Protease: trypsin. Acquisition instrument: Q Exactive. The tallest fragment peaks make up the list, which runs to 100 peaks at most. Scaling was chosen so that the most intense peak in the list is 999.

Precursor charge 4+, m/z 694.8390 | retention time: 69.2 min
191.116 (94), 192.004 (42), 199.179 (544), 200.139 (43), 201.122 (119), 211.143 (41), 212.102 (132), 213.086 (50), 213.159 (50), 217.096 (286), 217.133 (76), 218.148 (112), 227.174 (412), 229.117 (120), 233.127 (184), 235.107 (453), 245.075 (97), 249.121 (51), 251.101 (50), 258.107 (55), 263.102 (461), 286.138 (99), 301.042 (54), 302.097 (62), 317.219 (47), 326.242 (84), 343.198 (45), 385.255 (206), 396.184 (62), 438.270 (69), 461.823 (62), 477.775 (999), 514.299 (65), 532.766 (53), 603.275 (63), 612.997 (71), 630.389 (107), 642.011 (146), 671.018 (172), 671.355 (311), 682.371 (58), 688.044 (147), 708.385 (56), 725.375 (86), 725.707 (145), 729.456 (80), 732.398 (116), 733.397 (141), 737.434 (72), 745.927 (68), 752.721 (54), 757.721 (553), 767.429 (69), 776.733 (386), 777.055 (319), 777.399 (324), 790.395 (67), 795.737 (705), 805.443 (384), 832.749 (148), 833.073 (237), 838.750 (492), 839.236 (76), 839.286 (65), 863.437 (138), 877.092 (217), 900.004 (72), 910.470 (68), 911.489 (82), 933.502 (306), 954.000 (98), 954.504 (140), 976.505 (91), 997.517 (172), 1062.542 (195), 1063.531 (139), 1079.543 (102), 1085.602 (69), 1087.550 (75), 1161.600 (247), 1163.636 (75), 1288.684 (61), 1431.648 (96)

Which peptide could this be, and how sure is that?
FDEGGPYSSSGARPWIDAVNREPIR (confident)

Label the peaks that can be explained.
ion	m/z
y8++	477.775
y22+++	795.737
y20+++	757.721
y23+++	838.750
b2	263.102
a2	235.107
y21+++	776.733
y18+++ 13C	671.355
y24+++	877.092
y3	385.255
y18-NH3++	997.517
y18+++	671.018
y17+++	642.011
y19+++ 13C	725.707
y12++	733.397
y17-NH3++ 13C	954.504
internal-GGP	212.102
internal-ID	229.117
internal-ID-CO	201.122
internal-DAV	286.138
y17-NH3++	954.000
internal-DE	245.075
y19+++	725.375
y19++	1087.550
y16+++	612.997
y16-NH3++	910.470
y4	514.299
internal-DEG	302.097
internal-YS	251.101
internal-PI	211.143
Further peaks fit a co-eluting peptide: LIVEGAPFTEIAK/2 at m/z 694.39, with y2 218.148, b2 227.174, b3 326.242, y7 805.443, y9 933.502, y10 1062.542